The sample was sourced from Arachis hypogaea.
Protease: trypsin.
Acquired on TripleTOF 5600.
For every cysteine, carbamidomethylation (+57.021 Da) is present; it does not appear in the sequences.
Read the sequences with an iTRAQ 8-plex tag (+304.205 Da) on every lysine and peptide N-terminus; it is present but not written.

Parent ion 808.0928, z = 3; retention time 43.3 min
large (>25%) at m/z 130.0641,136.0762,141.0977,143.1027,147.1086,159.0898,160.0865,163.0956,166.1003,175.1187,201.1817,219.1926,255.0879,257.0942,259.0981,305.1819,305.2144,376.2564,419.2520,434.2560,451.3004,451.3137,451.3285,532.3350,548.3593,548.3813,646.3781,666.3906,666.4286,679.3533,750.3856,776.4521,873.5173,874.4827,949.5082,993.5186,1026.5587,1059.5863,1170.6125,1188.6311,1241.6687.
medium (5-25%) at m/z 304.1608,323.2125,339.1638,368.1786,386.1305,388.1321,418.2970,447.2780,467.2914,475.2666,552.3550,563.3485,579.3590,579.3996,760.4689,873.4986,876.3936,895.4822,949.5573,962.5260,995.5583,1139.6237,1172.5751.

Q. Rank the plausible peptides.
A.
- NLNLNWELTAPWSGAK (99%)

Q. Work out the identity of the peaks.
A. immonium W 159.0898, cleaved tag 305.2144, b1 419.2520, y1 451.3137, y6^2 475.2666, b2 532.3350, y3 579.3590, b3 646.3781, y4 666.3906, b5 873.5173, y6 949.5573, y15-H2O^2 993.5186, b6 1059.5863, b7-H2O 1170.6125, b7 1188.6311

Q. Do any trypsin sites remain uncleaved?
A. It has none.

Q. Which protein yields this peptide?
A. soluble epoxide hydrolase (Ahy_B06g081002, A0A444YJP7), residues 234 to 249.

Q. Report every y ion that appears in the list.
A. y1, y3, y4 and y6.